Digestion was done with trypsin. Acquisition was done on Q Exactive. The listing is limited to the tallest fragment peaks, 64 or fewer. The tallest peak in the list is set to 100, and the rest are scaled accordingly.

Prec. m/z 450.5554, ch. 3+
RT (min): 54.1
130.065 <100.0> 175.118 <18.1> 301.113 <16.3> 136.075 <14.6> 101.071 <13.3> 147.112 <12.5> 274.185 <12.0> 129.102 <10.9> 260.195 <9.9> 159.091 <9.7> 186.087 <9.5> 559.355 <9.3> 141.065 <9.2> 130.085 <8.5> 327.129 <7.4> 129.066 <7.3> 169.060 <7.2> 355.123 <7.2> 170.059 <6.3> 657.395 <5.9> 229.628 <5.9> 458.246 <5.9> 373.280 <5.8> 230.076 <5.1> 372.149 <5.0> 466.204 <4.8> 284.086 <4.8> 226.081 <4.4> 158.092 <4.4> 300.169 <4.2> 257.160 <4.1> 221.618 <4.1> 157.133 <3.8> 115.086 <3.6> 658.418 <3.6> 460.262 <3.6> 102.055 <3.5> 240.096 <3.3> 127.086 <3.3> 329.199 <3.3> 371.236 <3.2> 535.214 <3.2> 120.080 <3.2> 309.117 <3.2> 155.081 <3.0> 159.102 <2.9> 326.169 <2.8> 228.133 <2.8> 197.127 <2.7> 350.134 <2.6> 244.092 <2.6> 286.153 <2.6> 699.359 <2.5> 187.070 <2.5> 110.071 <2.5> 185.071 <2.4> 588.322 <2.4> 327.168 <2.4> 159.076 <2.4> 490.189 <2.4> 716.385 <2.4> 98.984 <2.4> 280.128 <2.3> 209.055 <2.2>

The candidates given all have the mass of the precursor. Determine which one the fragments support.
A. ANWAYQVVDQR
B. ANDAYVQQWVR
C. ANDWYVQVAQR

Answer B: ANDAYVQQWVR. In terms of matched b and y ions, the counts are 2 for A, 9 for B and 3 for C.

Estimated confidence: near certain
Assigned peaks:
175.118,y1
274.185,y2
460.262,y3
588.322,y4
716.385,y5
186.087,b2
301.113,b3
372.149,b4
535.214,b5
257.160,y2-NH3
286.153,y4-NH3 2+
699.359,y5-NH3
169.060,b2-NH3
284.086,b3-NH3
355.123,b4-NH3
158.092,a2
350.134,int. DAY
101.071,Imm-Q
136.075,Imm-Y
159.091,Imm-W